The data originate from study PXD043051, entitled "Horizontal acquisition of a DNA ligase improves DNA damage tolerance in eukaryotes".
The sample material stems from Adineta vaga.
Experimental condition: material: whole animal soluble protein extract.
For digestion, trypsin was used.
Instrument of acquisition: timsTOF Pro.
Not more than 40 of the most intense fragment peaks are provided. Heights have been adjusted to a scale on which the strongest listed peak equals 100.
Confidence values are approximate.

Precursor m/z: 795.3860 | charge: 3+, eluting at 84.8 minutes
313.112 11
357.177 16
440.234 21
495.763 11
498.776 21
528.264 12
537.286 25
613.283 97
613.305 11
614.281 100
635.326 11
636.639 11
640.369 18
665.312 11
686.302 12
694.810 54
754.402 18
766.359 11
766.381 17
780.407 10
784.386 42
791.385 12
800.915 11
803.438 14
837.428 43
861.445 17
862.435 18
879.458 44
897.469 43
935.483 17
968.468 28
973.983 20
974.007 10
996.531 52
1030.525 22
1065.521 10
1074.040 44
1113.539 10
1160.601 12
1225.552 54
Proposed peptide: EINPASATLVYPC(cam)MGIMQFNK [very likely, 90%]
Modifications: carbamidomethylation on C13; Monoisotopic mass: 2383.1374 Da; Precursor error: -0.5 ppm; Matched intensity: 50%; Bonds covered: 8 of 20; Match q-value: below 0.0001; Order not shown by the fragments: E1-N3, P4-T8, P12-C13, I16-K21
Identified fragments:
313.112 11 ?
357.177 16 b3
440.234 21 ?
495.763 11 ?
498.776 21 ?
528.264 12 ?
537.286 25 ?
613.283 97 y10 2+
613.305 11 ?
614.281 100 ?
635.326 11 ?
636.639 11 ?
640.369 18 ?
665.312 11 ?
686.302 12 y11-NH3 2+
694.810 54 y11 2+
754.402 18 ?
766.359 11 ?
766.381 17 b8-H2O
780.407 10 y6
784.386 42 b8
791.385 12 ?
800.915 11 ?
803.438 14 ?
837.428 43 y7
861.445 17 ?
862.435 18 ?
879.458 44 b9-H2O
897.469 43 b9
935.483 17 ?
968.468 28 y8
973.983 20 ?
974.007 10 ?
996.531 52 b10
1030.525 22 ?
1065.521 10 ?
1074.040 44 ?
1113.539 10 ?
1160.601 12 ?
1225.552 54 y10